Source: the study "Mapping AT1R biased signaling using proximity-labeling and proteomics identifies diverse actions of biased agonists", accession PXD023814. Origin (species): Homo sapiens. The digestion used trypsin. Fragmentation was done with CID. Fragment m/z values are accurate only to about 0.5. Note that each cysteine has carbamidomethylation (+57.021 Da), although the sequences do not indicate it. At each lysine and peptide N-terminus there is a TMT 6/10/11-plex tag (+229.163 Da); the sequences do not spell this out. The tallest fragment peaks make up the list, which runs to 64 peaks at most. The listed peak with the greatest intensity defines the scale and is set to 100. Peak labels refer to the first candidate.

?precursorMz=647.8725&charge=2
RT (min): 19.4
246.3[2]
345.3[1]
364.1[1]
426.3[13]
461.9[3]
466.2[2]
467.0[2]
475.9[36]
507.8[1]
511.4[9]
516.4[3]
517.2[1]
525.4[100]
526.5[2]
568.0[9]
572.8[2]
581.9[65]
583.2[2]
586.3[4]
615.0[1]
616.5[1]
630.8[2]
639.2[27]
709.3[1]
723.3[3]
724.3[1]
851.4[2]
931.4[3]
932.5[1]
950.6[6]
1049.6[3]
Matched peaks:
246.3  y2 +IN
345.3  y3 +V
586.3  b3 +IQD
723.3  b4 +H
851.4  b5 +Q
950.6  b6 +V
475.9  b6^2+
1049.6  b7 +V
525.4  b7^2+
581.9  b8^2+ +I
426.3  b5^2+ or y4-H2O
724.3  b4 isotope
Top candidate: IQDHQVVIN
Conf.: confident, 99%
Other possibilities: none close
Precursor mass error: +4.7 ppm
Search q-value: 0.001
Protein match: Protein enabled homolog (ENAH, Q8N8S7)
Taxon: Homo sapiens
Observed mass: 1293.730 Da
Peptide ends: one end was not made by the enzyme
Residues the ladder does not order: I1-D3